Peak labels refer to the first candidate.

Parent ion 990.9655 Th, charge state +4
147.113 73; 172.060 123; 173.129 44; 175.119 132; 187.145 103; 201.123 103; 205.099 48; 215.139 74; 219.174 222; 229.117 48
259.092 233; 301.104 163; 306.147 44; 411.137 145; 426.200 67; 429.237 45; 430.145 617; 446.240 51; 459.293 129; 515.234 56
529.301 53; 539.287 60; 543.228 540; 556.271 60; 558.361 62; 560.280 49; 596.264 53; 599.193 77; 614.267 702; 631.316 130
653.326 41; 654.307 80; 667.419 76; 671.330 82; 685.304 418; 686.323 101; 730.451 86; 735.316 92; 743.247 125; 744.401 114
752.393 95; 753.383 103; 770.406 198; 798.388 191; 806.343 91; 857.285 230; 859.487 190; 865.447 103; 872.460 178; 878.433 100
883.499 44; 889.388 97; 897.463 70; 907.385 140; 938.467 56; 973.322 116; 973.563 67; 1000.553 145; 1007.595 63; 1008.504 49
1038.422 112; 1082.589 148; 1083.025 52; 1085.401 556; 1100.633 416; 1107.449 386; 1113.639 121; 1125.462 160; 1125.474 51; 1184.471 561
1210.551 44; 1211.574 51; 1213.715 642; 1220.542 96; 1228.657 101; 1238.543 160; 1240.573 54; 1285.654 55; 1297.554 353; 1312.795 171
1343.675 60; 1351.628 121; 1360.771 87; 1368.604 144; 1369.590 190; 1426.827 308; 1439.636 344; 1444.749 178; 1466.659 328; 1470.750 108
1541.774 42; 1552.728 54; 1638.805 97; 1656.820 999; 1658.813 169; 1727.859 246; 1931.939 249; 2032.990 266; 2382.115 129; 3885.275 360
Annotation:
y1: 175.119
int TGF: 306.147
int SILD: 429.237
y4: 446.240
y5: 560.280
y6: 631.316
b6: 735.316
y7: 744.401
b7: 806.343
y8: 872.460
b8-H2O: 889.388
b8: 907.385
y9: 1000.553
b9: 1038.422
b10-H2O: 1107.449
y10: 1113.639
b10: 1125.462
a11: 1210.551
b11-H2O: 1220.542
y11: 1228.657
b11: 1238.543
y12: 1343.675
b12: 1351.628
y13: 1444.749
b13: 1466.659
y14-H2O: 1541.774
y15-H2O: 1638.805
y15: 1656.820
y16: 1727.859
y18: 1931.939
y19: 2032.990
y22: 2382.115
Best candidate: YRGDQDATMSILDISMMTGFAPDTDDLKQLANGVDR - 99%
Intensity explained: 31%
Bond coverage: 24 of 35
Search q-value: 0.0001
From protein: Complement C3 (C3, P01024)
Location: 1392-1427
Species: Homo sapiens
Neutral mass: 3959.833 Da

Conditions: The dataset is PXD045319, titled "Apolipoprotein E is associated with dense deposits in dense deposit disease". Organism of origin: Homo sapiens. Conditions of this sample: material: laser-microdissected glomeruli (FFPE kidney biopsy); clinical group: dense deposit disease. The peptides come from proteins digested with trypsin.